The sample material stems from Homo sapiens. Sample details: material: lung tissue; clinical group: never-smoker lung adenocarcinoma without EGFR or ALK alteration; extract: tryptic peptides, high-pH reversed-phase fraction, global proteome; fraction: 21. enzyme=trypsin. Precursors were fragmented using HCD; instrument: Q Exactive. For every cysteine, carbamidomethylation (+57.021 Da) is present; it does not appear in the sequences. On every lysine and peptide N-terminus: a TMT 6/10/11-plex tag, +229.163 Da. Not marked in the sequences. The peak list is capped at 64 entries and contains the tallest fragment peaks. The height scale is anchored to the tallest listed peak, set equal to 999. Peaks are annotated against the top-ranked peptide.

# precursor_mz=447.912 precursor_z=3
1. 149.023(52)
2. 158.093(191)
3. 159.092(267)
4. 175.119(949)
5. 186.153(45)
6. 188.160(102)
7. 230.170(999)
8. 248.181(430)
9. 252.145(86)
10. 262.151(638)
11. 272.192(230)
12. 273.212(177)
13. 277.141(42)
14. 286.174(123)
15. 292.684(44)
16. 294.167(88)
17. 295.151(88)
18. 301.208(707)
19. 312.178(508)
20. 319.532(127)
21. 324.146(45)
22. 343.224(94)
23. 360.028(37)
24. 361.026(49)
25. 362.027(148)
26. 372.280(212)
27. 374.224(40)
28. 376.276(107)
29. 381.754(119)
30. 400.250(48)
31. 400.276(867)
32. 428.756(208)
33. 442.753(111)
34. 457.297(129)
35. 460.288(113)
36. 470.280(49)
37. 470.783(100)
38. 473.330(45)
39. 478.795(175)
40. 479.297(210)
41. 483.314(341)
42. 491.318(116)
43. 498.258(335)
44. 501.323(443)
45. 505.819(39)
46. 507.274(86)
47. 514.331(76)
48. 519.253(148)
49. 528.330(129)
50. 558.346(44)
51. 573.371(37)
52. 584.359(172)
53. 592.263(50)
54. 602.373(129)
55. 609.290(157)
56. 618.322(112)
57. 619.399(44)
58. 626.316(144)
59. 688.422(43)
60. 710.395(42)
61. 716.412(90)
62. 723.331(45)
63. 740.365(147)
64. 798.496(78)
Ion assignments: whole tag (230.170), y1 (175.119), b2 (400.276), b1 (301.208), y2 (312.178), b3 (501.323), b3-H2O (483.314), y3 (498.258), W immonium (159.092), a2 (372.280), y1-NH3 (158.093), a1 (273.212), b4-H2O (584.359), y4-NH3 (609.290), y5 (740.365), y4 (626.316), b4 (602.373), b5 (716.412), y2-H2O (294.167), y2-NH3 (295.151), a3 (473.330), WH internal (324.146), y5-NH3 (723.331), a5 (688.422)
Proposed sequence: AVTTNQWHR [high]
PTMs: only the fixed ones
Formula: C56[13C]4H93N18[15N]O16
Calculated monoisotopic mass: 1340.7152 Da
Cleavages seen: 8 of 8
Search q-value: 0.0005
Observed mass: 1340.714 Da
Residues whose order the peaks leave open: none